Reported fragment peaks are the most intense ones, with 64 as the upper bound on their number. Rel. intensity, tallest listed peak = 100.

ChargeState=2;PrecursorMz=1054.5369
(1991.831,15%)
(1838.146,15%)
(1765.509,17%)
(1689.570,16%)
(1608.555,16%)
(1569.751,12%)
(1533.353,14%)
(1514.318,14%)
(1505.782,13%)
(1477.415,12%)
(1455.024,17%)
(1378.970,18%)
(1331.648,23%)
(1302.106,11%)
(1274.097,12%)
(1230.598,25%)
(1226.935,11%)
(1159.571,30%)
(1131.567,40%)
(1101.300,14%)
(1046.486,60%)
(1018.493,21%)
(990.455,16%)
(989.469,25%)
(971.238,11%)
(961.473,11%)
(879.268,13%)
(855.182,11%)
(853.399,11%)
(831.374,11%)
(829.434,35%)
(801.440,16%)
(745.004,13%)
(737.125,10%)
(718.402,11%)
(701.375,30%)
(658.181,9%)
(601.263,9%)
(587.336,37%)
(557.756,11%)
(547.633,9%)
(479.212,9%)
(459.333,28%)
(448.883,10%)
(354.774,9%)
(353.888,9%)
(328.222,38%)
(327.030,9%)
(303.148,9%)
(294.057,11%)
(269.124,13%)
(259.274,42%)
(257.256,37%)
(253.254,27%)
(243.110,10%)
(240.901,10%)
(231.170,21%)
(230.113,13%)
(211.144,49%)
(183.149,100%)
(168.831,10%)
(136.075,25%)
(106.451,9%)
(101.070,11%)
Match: NK[TMT6plex]DNQC[Carbamidomethyl]GIATQASYPLV
Reliability: 99%
Next best: none
Calculated monoisotopic mass: 2107.0571 Da
Precursor mass error: +1.0 ppm
Cleavages seen: 10 of 16
Protein match: Cathepsin L (MGAL_10B048562, A0A8B6ERX1)
Residues: 349-365
Peak annotations:
mz,ion
101.070,imm(Q)
136.075,imm(Y)
231.170,y2
328.222,y3
587.336,b3
701.375,b4
801.440,a5
829.434,b5
961.473,a6
989.469,b6
1018.493,a7
1046.486,b7
1131.567,a8
1159.571,b8
1230.598,b9
1331.648,b10

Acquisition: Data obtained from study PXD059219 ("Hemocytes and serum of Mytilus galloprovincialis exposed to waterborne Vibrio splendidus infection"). Biological source: Mytilus galloprovincialis. Hemolymph pools centrifuged into hemocytes and serum; urea/thiourea/CHAPS lysis, acetone precipitation, TCEP/IAA, trypsin digestion; TMT-10plex labelling (5 control, 5 infected), high-pH reversed-phase fractionation into 8 fractions; nanoLC-MS/MS on LTQ-Orbitrap Elite. Sample details: run type: fraction series; material: hemocytes; tmt mix: 5 control and 5 Vibrio splendidus infected pools; fraction: high pH fraction 3. Digestion enzyme: trypsin. Which instrument? LTQ Orbitrap Elite.